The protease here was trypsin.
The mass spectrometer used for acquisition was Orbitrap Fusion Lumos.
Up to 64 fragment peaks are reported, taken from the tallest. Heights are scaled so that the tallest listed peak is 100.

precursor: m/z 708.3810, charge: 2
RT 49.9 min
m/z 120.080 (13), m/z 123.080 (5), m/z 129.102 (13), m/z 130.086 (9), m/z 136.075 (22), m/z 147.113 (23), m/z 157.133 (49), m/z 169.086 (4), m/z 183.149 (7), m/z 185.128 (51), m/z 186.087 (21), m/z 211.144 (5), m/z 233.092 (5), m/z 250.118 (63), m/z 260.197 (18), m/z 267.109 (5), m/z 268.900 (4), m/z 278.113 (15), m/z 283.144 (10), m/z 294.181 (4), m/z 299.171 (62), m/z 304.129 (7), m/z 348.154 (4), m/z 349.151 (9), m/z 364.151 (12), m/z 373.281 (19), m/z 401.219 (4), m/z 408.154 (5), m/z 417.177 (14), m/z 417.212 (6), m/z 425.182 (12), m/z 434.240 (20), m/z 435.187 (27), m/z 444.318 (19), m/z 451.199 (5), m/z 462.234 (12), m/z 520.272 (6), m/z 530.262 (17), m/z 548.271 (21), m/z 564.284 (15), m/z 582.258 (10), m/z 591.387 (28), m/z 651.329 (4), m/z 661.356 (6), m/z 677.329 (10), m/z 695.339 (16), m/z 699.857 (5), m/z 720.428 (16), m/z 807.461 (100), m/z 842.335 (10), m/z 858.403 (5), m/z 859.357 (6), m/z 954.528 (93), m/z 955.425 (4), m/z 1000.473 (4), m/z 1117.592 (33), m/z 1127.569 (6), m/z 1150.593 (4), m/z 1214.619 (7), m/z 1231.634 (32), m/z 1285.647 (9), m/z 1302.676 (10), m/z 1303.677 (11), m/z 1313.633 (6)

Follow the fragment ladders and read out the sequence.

Precursor m/z = 708.3810, charge = 2+, neutral mass = 1414.747 Da.

y-ion ladder, read starting at the C-terminus, from H2O plus a proton (19.018):
y1 147.113: +128.095 = K
y2 260.197: +113.084 = L/I
y3 373.281: +113.084 = L/I
y4 444.318: +71.037 = A
y5 591.387: +147.069 = F
y6 720.428: +129.041 = E
y7 807.461: +87.033 = S
y8 954.528: +147.067 = F
y9 1117.592: +163.064 = Y
y10 1231.634: +114.042 = N
y11 1302.676: +71.042 = A
Interval from the last y ion to the full peptide (MH+): 113.08 = L/I

Start at 1.007 (a proton) and follow the b series from the N-terminus:
b2 185.128: +184.121 = a gap, perhaps A + L/I
b3 299.171: +114.043 = N
b4 462.234: +163.063 = Y

The peptide in the match is LANYFSEFALIK, at 1414.750 Da by calculation. The ladders do not distinguish L from I.

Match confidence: 99%
Fragment ions: 147.113 [y(1) +K], 260.197 [y(2) +I], 373.281 [y(3) +L], 444.318 [y(4) +A], 591.387 [y(5) +F], 720.428 [y(6) +E], 807.461 [y(7) +S], 954.528 [y(8) +F], 1117.592 [y(9) +Y], 1231.634 [y(10) +N], 1302.676 [y(11) +A], 185.128 [b(2) +LA], 299.171 [b(3) +N], 462.234 [b(4) +Y], 129.102 [y(1)-H2O], 130.086 [y(1)-NH3], 1214.619 [y(10)-NH3], 1285.647 [y(11)-NH3], 955.425 [b(8)-NH3], 157.133 [a(2)], 434.240 [a(4)], 186.087 [AN internal], 250.118 [NY-CO internal], 278.113 [NY internal], 348.154 [EFA internal], 349.151 [ANY internal], 364.151 [FSE internal], 425.182 [NYF internal], 435.187 [SEFA internal], 120.080 [Imm-F], 136.075 [Imm-Y], 1303.677 [y(11) iso1]